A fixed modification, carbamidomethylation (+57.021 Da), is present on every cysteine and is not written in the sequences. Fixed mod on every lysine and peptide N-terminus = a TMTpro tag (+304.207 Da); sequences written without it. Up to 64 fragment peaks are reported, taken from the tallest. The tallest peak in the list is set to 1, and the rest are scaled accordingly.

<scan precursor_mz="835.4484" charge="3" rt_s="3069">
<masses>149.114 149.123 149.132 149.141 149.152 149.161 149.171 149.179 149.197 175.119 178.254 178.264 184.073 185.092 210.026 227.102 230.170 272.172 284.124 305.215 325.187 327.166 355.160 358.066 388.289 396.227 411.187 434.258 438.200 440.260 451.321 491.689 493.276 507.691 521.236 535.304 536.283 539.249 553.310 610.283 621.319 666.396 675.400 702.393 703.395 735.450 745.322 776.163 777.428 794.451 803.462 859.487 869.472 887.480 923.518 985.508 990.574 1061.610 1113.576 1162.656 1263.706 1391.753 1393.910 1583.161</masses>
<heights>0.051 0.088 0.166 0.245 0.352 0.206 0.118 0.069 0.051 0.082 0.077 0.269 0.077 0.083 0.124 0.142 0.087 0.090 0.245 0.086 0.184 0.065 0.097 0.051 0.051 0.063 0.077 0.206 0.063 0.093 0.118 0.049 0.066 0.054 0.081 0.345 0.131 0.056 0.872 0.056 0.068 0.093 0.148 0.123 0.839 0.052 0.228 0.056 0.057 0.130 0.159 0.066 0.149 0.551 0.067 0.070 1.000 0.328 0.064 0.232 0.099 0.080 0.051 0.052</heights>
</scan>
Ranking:
1. ETPAPSPEGATTAPVQIPPSPR (confidence 99%)
PTMs: only the fixed ones | Elemental formula: C104[13C]7H179N27[15N]2O36 | Theoretical neutral mass: 2503.3243 Da | Precursor error: -0.4 ppm | Share of listed intensity explained: 64% | Backbone bonds with an ion: 14 of 21 | Source protein: Nascent polypeptide-associated complex subunit alpha, muscle-specific form (Naca, P70670) | Order not fixed by the main ion series: P3-A4, P5-S6, P7-E8, G9-A10, P14-V15, P18-S20
Assigned peaks: 175.119 is y1; 272.172 is y2; 553.310 is y5; 666.396 is y6; 794.451 is y7; 990.574 is y9; 1061.610 is y10; 1162.656 is y11; 1263.706 is y12; 1391.753 is y14; 434.258 is b1; 535.304 is b2; 703.395 is b4; 887.480 is b6; 1113.576 is b8; 536.283 is y5-NH3; 325.187 is y6-NH3²⁺; 777.428 is y7-NH3; 869.472 is b6-H2O; 675.400 is a4; 859.487 is a6; 185.092 is internal PS; 227.102 is internal PE; 284.124 is internal PEG; 355.160 is internal PEGA; 396.227 is internal APVQ; 411.187 is internal PSPE; 539.249 is internal PSPEGA; 305.215 is intact tag

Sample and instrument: Sampled organism(s): Mus musculus. Recorded for this sample: material: heart. The proteins underwent trypsin digestion. The instrument was Orbitrap Fusion Lumos, and the fragmentation method was HCD.